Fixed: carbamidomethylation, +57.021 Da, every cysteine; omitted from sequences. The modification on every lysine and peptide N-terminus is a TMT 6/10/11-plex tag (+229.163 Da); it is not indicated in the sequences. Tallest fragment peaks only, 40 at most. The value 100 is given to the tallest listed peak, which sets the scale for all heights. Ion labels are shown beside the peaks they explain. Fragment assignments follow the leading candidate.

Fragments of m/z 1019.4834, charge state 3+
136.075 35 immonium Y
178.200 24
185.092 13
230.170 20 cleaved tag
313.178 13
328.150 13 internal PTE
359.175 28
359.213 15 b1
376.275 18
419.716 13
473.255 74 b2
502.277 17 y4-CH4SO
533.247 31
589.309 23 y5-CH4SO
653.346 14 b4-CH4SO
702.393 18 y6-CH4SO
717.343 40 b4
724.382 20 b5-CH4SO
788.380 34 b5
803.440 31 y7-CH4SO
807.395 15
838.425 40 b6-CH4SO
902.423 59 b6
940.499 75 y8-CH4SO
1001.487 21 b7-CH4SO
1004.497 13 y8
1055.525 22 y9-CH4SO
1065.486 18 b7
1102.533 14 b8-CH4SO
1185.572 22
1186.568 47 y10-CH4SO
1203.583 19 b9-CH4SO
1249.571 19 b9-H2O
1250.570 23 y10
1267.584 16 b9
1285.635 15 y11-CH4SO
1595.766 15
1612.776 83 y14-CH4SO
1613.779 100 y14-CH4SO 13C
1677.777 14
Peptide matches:
#1 ENPM[+15.9949]ANYTTIPTEVMDHTISPFM[+15.9949]R 90%
Modifications: oxidation on M4 and oxidation on M23
Monoisotopic mass: 3055.4292 Da
Precursor error: -0.3 ppm
Source protein: Sulfotransferase (Sult1a1, E9QNL5)
Residues: 237-260
Protein's organism: Mus musculus
Measured neutral mass: 3055.428 Da

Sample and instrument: Species: Mus musculus. The sample: run type: fraction series; material: liver; genotype: Hlcs floxed; time: 24 h fasted; tmt mix: eGFP-injected control and iCre-injected Hlcs liver knockout; fraction: 14. Digestion of the proteins employed trypsin. The mass spectrometer used was Orbitrap Fusion Lumos, with HCD as the fragmentation method.